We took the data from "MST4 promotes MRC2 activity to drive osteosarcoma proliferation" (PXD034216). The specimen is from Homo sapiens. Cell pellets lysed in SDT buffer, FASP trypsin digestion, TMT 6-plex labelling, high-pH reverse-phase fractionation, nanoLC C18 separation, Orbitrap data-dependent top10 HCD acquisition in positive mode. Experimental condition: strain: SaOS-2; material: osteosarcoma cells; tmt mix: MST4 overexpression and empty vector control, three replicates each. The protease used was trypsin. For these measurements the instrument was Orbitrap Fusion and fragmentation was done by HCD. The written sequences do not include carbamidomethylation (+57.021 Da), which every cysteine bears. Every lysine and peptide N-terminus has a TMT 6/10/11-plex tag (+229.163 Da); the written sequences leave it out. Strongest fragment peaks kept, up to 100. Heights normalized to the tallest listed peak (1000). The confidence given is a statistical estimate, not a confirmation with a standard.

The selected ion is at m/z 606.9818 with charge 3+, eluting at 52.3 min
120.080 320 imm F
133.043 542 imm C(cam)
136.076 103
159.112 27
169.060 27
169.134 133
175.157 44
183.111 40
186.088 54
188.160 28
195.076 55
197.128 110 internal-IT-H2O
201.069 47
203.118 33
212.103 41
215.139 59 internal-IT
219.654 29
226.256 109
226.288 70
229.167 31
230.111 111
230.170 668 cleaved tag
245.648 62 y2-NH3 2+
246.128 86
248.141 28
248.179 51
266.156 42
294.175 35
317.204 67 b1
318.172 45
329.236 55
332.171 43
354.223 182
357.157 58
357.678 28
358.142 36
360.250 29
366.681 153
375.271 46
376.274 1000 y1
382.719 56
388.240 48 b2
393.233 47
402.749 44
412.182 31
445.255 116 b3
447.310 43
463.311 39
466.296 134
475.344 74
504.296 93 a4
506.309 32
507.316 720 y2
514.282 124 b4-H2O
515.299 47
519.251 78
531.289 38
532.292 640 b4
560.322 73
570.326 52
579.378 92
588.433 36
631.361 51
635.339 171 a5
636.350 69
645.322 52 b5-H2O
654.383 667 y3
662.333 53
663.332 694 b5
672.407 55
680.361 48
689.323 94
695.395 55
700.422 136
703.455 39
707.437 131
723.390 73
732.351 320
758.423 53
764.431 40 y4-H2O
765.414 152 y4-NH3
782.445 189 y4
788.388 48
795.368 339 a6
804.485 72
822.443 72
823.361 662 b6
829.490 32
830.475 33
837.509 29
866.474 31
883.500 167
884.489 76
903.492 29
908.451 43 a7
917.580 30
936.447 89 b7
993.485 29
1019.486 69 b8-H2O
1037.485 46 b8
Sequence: SAGSMCITQFMK, probability 99%
Theoretical neutral mass: 1817.9244 Da; Precursor error: -0.4 ppm; Matched intensity: 63%; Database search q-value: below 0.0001; Species: Homo sapiens; Measured neutral mass: 1817.924 Da